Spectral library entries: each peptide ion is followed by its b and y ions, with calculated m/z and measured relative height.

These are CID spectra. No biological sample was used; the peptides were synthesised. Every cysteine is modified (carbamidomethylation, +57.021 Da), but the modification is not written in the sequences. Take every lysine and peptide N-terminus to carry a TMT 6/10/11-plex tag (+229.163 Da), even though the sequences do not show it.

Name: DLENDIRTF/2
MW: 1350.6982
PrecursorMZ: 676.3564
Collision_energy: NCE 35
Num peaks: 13
345.1971 50 b1+
423.2350 10 y3+
458.2812 20 b2+
536.3191 909 y4+
543.2931 70 b7++
587.3238 60 b3+
593.8169 30 b8++
701.3668 20 b4+
765.3890 30 y6+
816.3937 999 b5+
894.4316 10 y7+
929.4777 30 b6+
1007.5156 50 y8+

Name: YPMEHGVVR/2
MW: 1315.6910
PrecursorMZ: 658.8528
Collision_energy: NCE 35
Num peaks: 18
393.2336 500 b1+
430.2773 50 y4+
444.2178 90 b5++
462.7396 40 y8++
472.7285 460 b6++
490.2863 20 b2+
522.2627 230 b7++
567.3362 480 y5+
571.7969 90 b8++
621.3268 50 b3+
696.3787 30 y6+
750.3694 390 b4+
827.4193 30 y7+
887.4283 50 b5+
924.4720 999 y8+
944.4498 30 b6+
1043.5182 60 b7+
1142.5865 90 b8+

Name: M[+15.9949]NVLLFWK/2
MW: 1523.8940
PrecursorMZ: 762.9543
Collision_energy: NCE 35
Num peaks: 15
376.2757 360 y1+
377.2056 210 b1+
491.2485 110 b2+
562.3550 839 y2+
574.8551 20 y7++
590.3170 260 b3+
703.4010 270 b4+
709.4235 999 y3+
816.4851 380 b5+
822.5075 569 y4+
935.5916 699 y5+
963.5535 320 b6+
1034.6600 150 y6+
1148.7029 300 y7+
1149.6328 280 b7+

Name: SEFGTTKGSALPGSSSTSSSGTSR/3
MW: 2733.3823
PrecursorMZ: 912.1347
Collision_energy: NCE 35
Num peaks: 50
317.2022 10 b1+
435.2016 20 y9++
446.2448 60 b2+
507.2521 10 y5+
550.7444 10 y12++
593.3132 30 b3+
594.2842 30 y6+
599.2708 60 y13++
605.3476 80 b7++
633.8583 70 b8++
650.3347 30 b4+
655.8127 20 y14++
677.3744 120 b9++
681.3162 30 y7+
691.3313 10 y15++
712.8929 559 b10++
734.8474 20 y16++
751.3824 60 b5+
763.3581 20 y17++
769.4349 999 b11++
782.3639 70 y8+
817.9614 60 b12++
846.4720 70 b13++
852.4301 80 b6+
869.3959 320 y9+
889.9881 719 b14++
933.5041 20 b15++
941.9870 40 y18++
956.4279 50 y10+
977.0201 50 b16++
992.5109 30 y19++
1027.5439 10 b17++
1043.4600 60 y11+
1071.0599 40 b18++
1100.4814 60 y12+
1114.5759 30 b19++
1145.0796 120 y22++
1158.0920 40 b20++
1186.6028 10 b21++
1197.5342 699 y13+
1209.6880 110 b7+
1237.1266 20 b22++
1266.7095 20 b8+
1280.6426 90 b23++
1310.6183 60 y14+
1381.6554 50 y15+
1424.7786 30 b10+
1468.6874 20 y16+
1525.7089 30 y17+
1537.8627 60 b11+

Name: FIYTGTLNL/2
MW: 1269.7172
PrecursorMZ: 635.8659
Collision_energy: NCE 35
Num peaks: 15
246.1448 258 y2+
359.2289 86 y3+
377.2386 32 b1+
460.2766 21 y4+
490.3227 172 b2+
517.2980 64 y5+
618.3457 999 y6+
653.3860 526 b3+
754.4337 183 b4+
781.4091 86 y7+
811.4551 86 b5+
894.4931 118 y8+
912.5028 494 b6+
1025.5869 676 b7+
1139.6299 43 b8+

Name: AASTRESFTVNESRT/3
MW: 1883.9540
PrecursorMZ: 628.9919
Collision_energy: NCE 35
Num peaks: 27
301.2073 30 b1+
358.7163 50 b5++
363.1987 270 y3+
372.2444 30 b2+
423.2375 40 b6++
459.2765 20 b3+
466.7536 30 b7++
477.2380 20 y8++
492.2412 20 y4+
520.7540 20 y9++
540.2878 60 b8++
560.3242 60 b4+
585.2753 50 y10++
590.8116 120 b9++
606.2842 160 y5+
640.3458 90 b10++
663.3259 10 y11++
697.3673 130 b11++
705.3526 70 y6+
757.3657 20 y13++
761.8886 999 b12++
792.8843 70 y14++
805.4046 120 b13++
806.4003 100 y7+
953.4687 40 y8+
1040.5007 40 y9+
1169.5433 20 y10+

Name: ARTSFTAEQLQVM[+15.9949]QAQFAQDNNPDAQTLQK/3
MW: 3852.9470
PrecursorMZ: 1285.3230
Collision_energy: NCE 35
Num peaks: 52
376.2757 62 y1+
504.3343 156 y2+
547.2956 31 b8++
565.3243 31 y8++
611.3249 31 b9++
617.4184 94 y3+
718.4661 219 y4+
731.8962 94 b11++
781.4304 62 b12++
792.4565 62 b5+
846.5247 125 y5+
854.9481 62 b13++
893.5042 31 b6+
909.9628 31 y14++
917.5618 624 y6+
918.9774 312 b14++
954.4960 125 b15++
964.5413 125 b7+
973.9921 31 y15++
1009.5107 31 y16++
1018.5253 281 b16++
1032.5887 62 y7+
1073.5399 31 y17++
1092.0594 343 b17++
1093.5840 312 b8+
1127.5780 250 b18++
1129.6415 843 y8+
1147.0576 62 y18++
1191.6073 312 b19++
1196.5919 31 y19++
1221.6425 250 b9+
1243.6843 219 y9+
1249.1207 999 b20++
1334.7266 219 b10+
1357.7273 593 y10+
1363.1637 749 b22++
1381.1925 62 y22++
1462.7852 187 b11+
1469.2036 780 b24++
1472.7543 343 y11+
1504.7222 62 b25++
1561.8535 281 b12+
1568.7515 94 b26++
1600.8129 156 y12+
1671.8500 281 y13+
1675.8173 94 b28++
1708.8889 187 b13+
1739.8466 156 b29++
1818.9183 156 y14+
1836.9475 62 b14+
1907.9846 94 b15+
1946.9769 62 y15+

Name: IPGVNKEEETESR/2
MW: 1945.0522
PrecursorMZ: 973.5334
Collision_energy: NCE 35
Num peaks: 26
343.2543 150 b1+
440.3070 10 b2+
492.2412 70 y4+
596.3969 20 b4+
598.8738 10 b7++
621.2839 50 y5+
663.3951 20 b8++
675.8386 30 y9++
725.3727 20 y10++
727.9164 20 b9++
750.3264 70 y6+
802.4099 999 y12++
842.9615 20 b11++
879.3690 20 y7+
886.4775 40 b12++
1067.6978 20 b6+
1196.7404 60 b7+
1236.6270 20 y8+
1325.7830 60 b8+
1350.6698 40 y9+
1449.7383 30 y10+
1454.8256 80 b9+
1506.7598 20 y11+
1603.8125 699 y12+
1684.9158 90 b11+
1771.9479 30 b12+

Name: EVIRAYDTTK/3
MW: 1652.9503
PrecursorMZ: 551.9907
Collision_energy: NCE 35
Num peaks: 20
359.2128 40 b1+
364.2368 80 b4++
376.2757 110 y1+
399.7554 20 b5++
458.2812 60 b2+
477.3234 100 y2+
481.2870 50 b6++
538.8005 999 b7++
542.3034 20 y7++
571.3653 50 b3+
578.3711 649 y3+
589.3243 20 b8++
598.8455 20 y8++
639.8482 20 b9++
648.3797 160 y9++
693.3980 90 y4+
727.4664 20 b4+
856.4614 30 y5+
927.4985 40 y6+
1076.5938 20 b7+

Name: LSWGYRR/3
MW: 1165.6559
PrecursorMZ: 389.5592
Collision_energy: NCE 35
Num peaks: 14
247.6453 50 y3++
276.1561 61 y4++
331.2201 61 y2+
369.1957 61 y5++
412.7117 565 y6++
430.2863 999 b2+
494.2834 61 y3+
496.7794 928 b6++
551.3049 101 y4+
616.3656 101 b3+
673.3871 202 b4+
737.3842 10 y5+
824.4162 20 y6+
836.4504 91 b5+